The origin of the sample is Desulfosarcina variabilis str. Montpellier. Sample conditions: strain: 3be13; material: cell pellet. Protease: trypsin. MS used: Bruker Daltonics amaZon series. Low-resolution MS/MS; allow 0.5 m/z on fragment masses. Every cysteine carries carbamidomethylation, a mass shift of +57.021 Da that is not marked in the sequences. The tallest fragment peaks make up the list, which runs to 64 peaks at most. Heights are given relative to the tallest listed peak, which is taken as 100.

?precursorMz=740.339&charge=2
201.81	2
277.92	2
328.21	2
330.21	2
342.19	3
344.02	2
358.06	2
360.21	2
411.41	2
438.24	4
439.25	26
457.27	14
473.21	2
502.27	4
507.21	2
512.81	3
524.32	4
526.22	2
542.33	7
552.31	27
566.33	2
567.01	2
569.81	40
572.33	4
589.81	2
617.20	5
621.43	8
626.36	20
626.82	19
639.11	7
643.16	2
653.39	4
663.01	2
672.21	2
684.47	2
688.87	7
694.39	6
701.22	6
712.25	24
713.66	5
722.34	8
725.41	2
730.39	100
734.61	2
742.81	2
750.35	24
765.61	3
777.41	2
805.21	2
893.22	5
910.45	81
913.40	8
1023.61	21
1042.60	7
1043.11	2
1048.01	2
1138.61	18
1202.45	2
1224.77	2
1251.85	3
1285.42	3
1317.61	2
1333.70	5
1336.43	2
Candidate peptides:
1. EVIDLCPSQCMK (confidence 99%)
Mods: only the fixed ones
Chemical formula: C60H102N16O21S3
Monoisotopic mass: 1478.6568 Da
Matched intensity: 68%
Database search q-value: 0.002
Precursor neutral mass: 1478.663 Da
Fragment ions: 342.19: b3; 438.24: y3; 439.25: b4-H2O; 457.27: b4; 542.33: a5; 552.31: b5-H2O; 566.33: y4; 569.81: y9^2; 626.36: y10^2; 653.39: y5; 730.39: b6; 750.35: y6; 910.45: y7; 1023.61: y8; 1042.60: b9; 1138.61: y9